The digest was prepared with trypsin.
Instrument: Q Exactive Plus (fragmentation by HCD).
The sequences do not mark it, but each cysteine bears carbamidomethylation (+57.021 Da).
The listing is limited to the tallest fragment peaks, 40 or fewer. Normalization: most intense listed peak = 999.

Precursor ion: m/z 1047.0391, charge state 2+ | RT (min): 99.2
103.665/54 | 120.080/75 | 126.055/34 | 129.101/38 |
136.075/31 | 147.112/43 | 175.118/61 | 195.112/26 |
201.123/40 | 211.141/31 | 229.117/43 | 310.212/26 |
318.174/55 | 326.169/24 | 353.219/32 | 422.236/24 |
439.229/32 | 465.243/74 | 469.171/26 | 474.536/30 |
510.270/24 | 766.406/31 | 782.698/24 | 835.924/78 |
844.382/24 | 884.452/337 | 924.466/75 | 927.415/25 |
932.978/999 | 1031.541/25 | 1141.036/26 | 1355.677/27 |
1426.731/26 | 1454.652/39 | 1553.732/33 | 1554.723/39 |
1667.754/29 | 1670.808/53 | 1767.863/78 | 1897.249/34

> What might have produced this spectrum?
DLPPPFANFNTLSTLFNGK (prob. 0.99)

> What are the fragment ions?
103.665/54 n/a | 120.080/75 imm F | 126.055/34 n/a | 129.101/38 y1-H2O |
136.075/31 n/a | 147.112/43 y1 | 175.118/61 n/a | 195.112/26 int(PP) |
201.123/40 a2 | 211.141/31 int(LP) | 229.117/43 b2 | 310.212/26 n/a |
318.174/55 y3 | 326.169/24 b3 | 353.219/32 n/a | 422.236/24 n/a |
439.229/32 int(PPPF) | 465.243/74 y4 | 469.171/26 n/a | 474.536/30 n/a |
510.270/24 int(PPPFA) | 766.406/31 y7 | 782.698/24 n/a | 835.924/78 y15^2+ |
844.382/24 n/a | 884.452/337 y16^2+ | 924.466/75 y17-NH3^2+ | 927.415/25 n/a |
932.978/999 y17^2+ | 1031.541/25 n/a | 1141.036/26 n/a | 1355.677/27 y12 |
1426.731/26 y13 | 1454.652/39 n/a | 1553.732/33 n/a | 1554.723/39 n/a |
1667.754/29 n/a | 1670.808/53 n/a | 1767.863/78 n/a | 1897.249/34 n/a

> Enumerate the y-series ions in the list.
y1, y3, y4, y7, y12, y13, y15, y16 and y17.

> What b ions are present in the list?
b2 and b3.

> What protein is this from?
Peroxidase (AXG93_352s1010, A0A176VTX6), residues 160 to 178 (shared; other genes: 1).